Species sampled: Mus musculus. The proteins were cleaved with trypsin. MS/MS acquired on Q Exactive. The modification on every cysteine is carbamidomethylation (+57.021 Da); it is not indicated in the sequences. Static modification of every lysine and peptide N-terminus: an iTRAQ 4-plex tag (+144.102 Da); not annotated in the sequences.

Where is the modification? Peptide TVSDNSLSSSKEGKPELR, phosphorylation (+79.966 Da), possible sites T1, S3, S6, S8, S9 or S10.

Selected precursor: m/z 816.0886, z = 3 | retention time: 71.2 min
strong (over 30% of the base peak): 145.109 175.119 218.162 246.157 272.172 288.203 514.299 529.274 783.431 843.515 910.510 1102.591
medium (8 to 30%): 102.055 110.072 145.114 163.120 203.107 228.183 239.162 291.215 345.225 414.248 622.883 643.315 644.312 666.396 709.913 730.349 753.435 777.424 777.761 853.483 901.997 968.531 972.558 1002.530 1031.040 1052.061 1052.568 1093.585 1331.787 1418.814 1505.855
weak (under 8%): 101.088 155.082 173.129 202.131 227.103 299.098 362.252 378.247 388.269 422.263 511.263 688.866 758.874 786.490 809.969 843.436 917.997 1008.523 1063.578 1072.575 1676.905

The modification is placed on S3, which gives TVS[+79.9663]DNSLSSSKEGKPELR. What is seen for b1 at 246.157 and b2 at 345.225 fits S3 and does not fit T1. Supporting ion data: y13^2 at 853.483 and y14^2 at 910.510. Fit: S3, not S6. Fits S3, not S8: y13^2 at 853.483, y14^2 at 910.510 and y11 at 1505.855.

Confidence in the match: 99%
Ions assigned: 102.055 immonium E | 145.109 cleaved tag | 175.119 y1 | 218.162 a1 | 227.103 internal PE | 246.157 b1 | 288.203 y2 | 345.225 b2 | 414.248 b3-98 | 422.263 y6^2 | 514.299 y4 | 529.274 b4-98 | 622.883 y8^2 | 643.315 b5-98 | 666.396 y9^2 | 688.866 b11-98^2 | 709.913 y10^2 | 730.349 b6-98 | 753.435 y11^2 | 783.431 p-98^3 | 786.490 y5 | 809.969 y12^2 | 843.436 b7-98 | 843.515 y6 | 853.483 y13^2 | 901.997 y14-17^2 | 910.510 y14^2 | 917.997 b14-98^2 | 972.558 y7 | 1002.530 y16-98^2 | 1031.040 b16-98^2 | 1052.061 y17-98^2 | 1052.568 y17-98^2 13C | 1331.787 y9 | 1418.814 y10 | 1505.855 y11